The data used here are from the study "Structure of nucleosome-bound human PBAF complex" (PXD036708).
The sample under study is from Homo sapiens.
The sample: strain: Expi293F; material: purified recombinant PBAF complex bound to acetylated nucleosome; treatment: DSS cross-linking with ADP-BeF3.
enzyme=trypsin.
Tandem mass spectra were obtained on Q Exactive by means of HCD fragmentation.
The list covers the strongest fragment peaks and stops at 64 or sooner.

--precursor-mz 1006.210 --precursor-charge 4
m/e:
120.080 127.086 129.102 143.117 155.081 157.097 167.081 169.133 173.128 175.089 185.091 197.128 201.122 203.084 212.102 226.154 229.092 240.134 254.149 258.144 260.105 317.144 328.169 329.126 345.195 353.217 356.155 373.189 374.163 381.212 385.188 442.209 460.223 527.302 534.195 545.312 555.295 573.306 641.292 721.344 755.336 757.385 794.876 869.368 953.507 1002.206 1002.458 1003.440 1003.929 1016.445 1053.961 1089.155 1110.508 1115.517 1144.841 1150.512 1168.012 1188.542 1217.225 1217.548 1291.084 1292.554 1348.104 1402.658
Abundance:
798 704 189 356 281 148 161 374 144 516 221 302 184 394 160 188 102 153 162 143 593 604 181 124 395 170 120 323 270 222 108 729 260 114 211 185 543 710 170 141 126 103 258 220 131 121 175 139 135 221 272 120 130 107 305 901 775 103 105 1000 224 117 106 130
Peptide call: AMGISIPSPVMENNFVDLTEDTEEPKKTDVAEC[Carbamidomethyl]GPGGS
ID confidence: 90%
Next best: none
Calculated mass: 4020.8279 Da
Share of listed intensity explained: 82%
Bonds covered: 18 of 37
Annotated peaks:
m/z 120.08: imm. F
m/z 127.09: internal GP-CO
m/z 155.08: internal GP
m/z 157.10: internal PS-CO
m/z 167.08: internal PS-H2O
m/z 169.13: internal PV-CO
m/z 173.13: internal IS-CO
m/z 175.09: a2
m/z 185.09: internal PS
m/z 197.13: internal PV
m/z 201.12: internal IS
m/z 203.08: b2
m/z 212.10: internal GPG
m/z 226.15: internal PK
m/z 229.09: internal NN
m/z 240.13: internal GIS-H2O
m/z 258.14: internal GIS
m/z 260.11: b3
m/z 317.14: y4
m/z 328.17: internal PVM
m/z 345.20: a4
m/z 356.16: y5-H2O
m/z 373.19: b4
m/z 374.16: y5
m/z 381.21: internal PSPV
m/z 442.21: b5-H2O
m/z 460.22: b5
m/z 534.20: y6
m/z 545.31: a6
m/z 555.30: b6-H2O
m/z 573.31: b6
m/z 641.29: internal PSPVME
m/z 757.39: b8
m/z 953.51: b10
m/z 1003.44: y19²⁺
m/z 1053.96: y20²⁺
m/z 1089.16: y30³⁺
m/z 1110.51: y21²⁺
m/z 1150.51: y32³⁺
m/z 1168.01: y22²⁺
m/z 1217.23: y34³⁺
m/z 1217.55: y23²⁺
m/z 1291.08: y24²⁺
m/z 1348.10: y25²⁺
m/z 1402.66: y14